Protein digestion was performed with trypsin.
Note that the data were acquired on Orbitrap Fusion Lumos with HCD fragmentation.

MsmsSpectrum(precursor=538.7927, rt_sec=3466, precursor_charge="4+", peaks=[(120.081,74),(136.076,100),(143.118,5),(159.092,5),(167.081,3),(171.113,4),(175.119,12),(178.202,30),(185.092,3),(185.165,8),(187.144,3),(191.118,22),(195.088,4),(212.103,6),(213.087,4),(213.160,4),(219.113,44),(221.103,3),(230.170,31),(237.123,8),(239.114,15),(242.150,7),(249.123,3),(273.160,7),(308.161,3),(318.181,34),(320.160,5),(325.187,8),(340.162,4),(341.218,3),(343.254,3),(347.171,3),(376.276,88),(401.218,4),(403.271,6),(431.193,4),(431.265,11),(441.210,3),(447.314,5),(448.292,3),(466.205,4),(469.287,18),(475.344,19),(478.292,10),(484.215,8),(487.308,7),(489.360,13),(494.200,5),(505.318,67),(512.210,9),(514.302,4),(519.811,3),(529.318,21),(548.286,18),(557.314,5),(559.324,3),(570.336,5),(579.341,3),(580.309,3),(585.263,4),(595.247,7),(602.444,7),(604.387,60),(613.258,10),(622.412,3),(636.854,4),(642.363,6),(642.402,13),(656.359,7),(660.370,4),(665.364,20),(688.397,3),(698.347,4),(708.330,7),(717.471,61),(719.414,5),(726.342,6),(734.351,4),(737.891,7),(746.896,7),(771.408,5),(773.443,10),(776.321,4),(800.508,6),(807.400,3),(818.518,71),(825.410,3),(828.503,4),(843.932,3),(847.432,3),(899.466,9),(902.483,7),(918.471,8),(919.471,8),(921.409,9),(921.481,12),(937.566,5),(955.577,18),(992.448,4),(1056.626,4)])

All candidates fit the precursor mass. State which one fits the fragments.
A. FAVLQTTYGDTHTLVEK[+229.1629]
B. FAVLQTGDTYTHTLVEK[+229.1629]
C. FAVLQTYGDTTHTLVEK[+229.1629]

FAVLQTYGDTTHTLVEK[+229.1629], listed as C. How many b and y ions match? 14 for A, 14 for B and 17 for C.

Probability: 0.99
Assignments: imm F 120.08, imm Y 136.08, int. AV-CO 143.12, int. AV 171.11, int. VL-CO 185.17, a2 191.12, int. VL 213.16, b2 219.11, int. TH-H2O 221.10, cleaved tag 230.17, int. TH 239.11, int. LQ 242.15, b3 318.18, int. TTH 340.16, int. VLQ 341.22, y1 376.28, a4 403.27, b4 431.27, int. TTHT 441.21, y6-H2O++ 469.29, y6++ 478.29, y2-H2O 487.31, y2 505.32, y7-H2O++ 519.81, b5 559.32, y8-H2O++ 570.34, y8++ 579.34, y3 604.39, y9++ 636.85, b6-H2O 642.36, y10-H2O++ 656.36, b6 660.37, y10++ 665.36, y4 717.47, y11-H2O++ 737.89, y11++ 746.90, y5-H2O 800.51, y5 818.52, y6-H2O 937.57, y6 955.58, y7 1056.63